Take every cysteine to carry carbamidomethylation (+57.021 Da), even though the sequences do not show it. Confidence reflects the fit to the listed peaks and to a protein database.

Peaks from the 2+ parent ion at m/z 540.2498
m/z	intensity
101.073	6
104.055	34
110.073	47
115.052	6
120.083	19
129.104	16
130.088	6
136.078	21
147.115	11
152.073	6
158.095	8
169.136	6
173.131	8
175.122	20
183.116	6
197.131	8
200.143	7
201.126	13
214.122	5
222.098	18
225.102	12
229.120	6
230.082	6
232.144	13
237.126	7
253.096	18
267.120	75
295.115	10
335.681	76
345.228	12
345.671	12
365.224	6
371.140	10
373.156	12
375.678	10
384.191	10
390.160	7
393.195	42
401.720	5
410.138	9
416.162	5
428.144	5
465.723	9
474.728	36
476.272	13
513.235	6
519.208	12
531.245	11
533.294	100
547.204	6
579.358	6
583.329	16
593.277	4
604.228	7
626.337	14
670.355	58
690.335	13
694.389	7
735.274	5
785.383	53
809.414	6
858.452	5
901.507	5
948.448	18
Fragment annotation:
y1 +R 175.122
y2 +G 232.144
y3 +I 345.228
y4 +M 476.272
y5 +G 533.294
y6 +H 670.355
y6²⁺ 335.681
y7 +D 785.383
y7²⁺ 393.195
y8 +Y 948.448
y8²⁺ 474.728
b2 +MY 295.115
b4 +DH 547.204
b5 +G 604.228
b6 +M 735.274
y1-NH3 158.095
y7-H2O²⁺ 384.191
y8-H2O²⁺ 465.723
a2 267.120
a4 519.208
parent-H2O²⁺ 531.245
internal DH-CO 225.102
internal DH 253.096
internal YDH 416.162
immonium M 104.055
immonium H 110.073
immonium Y 136.078
Candidates: {"MYDHGMIGR": "secure, 99%"}
Calculated monoisotopic mass: 1078.4688 Da
Precursor error: +15.0 ppm
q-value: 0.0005
From protein: Coproheme decarboxylase (hemQ, A0A1D2LJE6)
Residues: 167-175
Organism: Brochothrix thermosphacta
Observed mass: 1078.485 Da
Termini: one end was not made by the enzyme

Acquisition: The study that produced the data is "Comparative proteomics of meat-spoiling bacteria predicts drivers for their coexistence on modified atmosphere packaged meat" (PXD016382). Enzyme used for proteolysis: trypsin. Acquisition details: instrument Q Exactive HF-X, fragmentation HCD.